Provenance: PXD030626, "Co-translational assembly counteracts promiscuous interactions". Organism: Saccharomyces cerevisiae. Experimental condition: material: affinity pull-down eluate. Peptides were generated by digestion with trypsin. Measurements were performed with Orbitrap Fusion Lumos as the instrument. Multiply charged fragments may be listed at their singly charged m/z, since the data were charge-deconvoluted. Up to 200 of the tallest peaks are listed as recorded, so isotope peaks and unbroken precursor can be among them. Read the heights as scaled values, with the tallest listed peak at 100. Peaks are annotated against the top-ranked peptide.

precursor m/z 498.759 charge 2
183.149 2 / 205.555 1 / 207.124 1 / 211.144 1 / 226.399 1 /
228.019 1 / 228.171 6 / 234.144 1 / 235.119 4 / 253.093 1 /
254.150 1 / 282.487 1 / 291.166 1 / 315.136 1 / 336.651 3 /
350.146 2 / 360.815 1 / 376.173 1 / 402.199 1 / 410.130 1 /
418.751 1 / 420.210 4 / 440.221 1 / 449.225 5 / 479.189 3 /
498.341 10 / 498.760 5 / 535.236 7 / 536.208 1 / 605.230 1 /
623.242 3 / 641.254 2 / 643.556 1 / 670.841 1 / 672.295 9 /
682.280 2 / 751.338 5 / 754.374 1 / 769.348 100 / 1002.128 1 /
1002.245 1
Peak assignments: 234.144 y2+ +SK | 291.166 y3+ +G | 420.210 y4+ +E | 535.236 y5+ +D | 672.295 y6+ +H | 336.651 y6++ | 769.348 y7+ +P | 449.225 y8++ +K | 228.171 b2+ +VK | 402.199 y4-H2O+ | 751.338 y7-H2O+ | 376.173 y7-H2O++ | 440.221 y8-H2O++ | 211.144 b2-NH3+ | 498.760 prec++ | 207.124 PH-CO internal | 235.119 PH internal | 253.093 HD internal | 350.146 PHD internal | 479.189 PHDE internal | 536.208 PHDEG internal | 623.242 PHDEGS internal
Suggested sequence: VKPHDEGSK
Match probability: 99%
Molecular formula: C42H69N13O15; Theoretical neutral mass: 995.5036 Da; Share of listed intensity explained: 86%; Backbone bonds with an ion: 7 of 8; Precursor neutral mass: 995.503 Da; Stretches of unproven order: S8-K9